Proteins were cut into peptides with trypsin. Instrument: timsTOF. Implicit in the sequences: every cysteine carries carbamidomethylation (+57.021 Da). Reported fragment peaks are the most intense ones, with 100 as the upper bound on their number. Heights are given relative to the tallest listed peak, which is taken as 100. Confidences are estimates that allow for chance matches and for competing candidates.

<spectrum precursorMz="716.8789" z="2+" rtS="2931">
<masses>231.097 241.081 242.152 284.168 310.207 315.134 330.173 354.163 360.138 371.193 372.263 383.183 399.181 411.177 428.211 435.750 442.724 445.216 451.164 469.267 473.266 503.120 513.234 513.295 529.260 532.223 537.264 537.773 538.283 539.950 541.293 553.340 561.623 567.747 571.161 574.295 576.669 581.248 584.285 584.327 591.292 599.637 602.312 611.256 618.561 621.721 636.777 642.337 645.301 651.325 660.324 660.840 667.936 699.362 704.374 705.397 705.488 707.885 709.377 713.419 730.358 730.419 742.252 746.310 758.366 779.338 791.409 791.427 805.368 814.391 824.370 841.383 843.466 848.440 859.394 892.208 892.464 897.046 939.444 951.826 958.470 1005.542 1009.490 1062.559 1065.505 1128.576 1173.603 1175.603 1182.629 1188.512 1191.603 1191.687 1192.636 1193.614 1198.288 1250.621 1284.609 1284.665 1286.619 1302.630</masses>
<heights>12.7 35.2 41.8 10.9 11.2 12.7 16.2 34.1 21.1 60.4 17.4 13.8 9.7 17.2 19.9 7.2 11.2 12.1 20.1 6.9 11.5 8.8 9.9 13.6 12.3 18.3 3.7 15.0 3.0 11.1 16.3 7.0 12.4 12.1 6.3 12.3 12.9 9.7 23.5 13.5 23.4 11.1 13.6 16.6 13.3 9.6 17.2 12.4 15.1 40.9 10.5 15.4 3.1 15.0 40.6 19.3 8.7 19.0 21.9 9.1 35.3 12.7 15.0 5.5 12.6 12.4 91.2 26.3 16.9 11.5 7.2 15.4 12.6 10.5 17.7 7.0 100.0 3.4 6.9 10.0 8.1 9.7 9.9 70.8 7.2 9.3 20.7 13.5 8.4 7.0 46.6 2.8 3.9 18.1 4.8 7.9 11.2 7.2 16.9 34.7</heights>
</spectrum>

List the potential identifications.
LQEGLTSIEEVSK [near certain]

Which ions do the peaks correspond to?
242.152 [b2], 354.163 [b3-NH3], 371.193 [b3], 411.177 [b4-NH3], 428.211 [b4], 541.293 [b5], 591.292 [y5], 642.337 [b6], 651.325 [y12-H2O(2+)], 660.324 [y12(2+)], 704.374 [y6], 707.885 [prec-H2O(2+)], 791.409 [y7], 892.464 [y8], 1005.542 [y9], 1062.559 [y10], 1173.603 [y11-H2O], 1191.603 [y11], 1286.619 [b12], 1302.630 [y12-NH3]

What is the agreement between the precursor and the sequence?
That is an error of -1.7 ppm, since the calculated m/z is 716.8801.